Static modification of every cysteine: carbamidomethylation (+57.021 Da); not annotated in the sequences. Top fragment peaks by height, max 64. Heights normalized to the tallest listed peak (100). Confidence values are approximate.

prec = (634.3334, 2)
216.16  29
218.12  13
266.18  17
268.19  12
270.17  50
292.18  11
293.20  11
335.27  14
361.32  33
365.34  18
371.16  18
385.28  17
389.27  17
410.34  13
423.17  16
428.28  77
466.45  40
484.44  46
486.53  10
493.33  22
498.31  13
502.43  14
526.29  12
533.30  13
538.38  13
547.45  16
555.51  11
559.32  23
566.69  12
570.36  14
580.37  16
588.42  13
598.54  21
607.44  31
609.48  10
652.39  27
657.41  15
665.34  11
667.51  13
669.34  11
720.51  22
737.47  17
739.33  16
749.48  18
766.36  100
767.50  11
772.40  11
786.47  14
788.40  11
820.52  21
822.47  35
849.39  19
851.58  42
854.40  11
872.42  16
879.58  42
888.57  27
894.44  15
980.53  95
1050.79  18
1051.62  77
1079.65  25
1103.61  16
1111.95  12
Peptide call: STVTLNSAEFAK
Estimated probability: 0.99
Molecular formula: C55H90N14O20; Monoisotopic mass: 1266.6456 Da; Precursor mass error: +5.3 ppm; Bond coverage: 7 of 11; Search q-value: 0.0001; Precursor neutral mass: 1266.652 Da; Residues whose order the peaks leave open: S1-T2, S7-E9, A11-K12
Peaks accounted for:
218.12  y2
270.17  b3-H2O
365.34  y3
371.16  b4-H2O
389.27  b4
502.43  b5
588.42  a6
652.39  y6
766.36  y7
767.50  y7 13C
879.58  y8
980.53  y9
1079.65  y10
1103.61  b11-H2O

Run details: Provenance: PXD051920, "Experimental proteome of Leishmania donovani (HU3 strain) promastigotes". Organism(s): Leishmania donovani. Recorded for this sample: strain: HU3; material: promastigote cells; time: mid-logarithmic growth phase; medium: RPMI with 10% fetal bovine serum and hemin. Proteolysis: trypsin. The mass spectrometer used for acquisition was LTQ Orbitrap Velos. Low-resolution MS/MS; allow 0.5 m/z on fragment masses.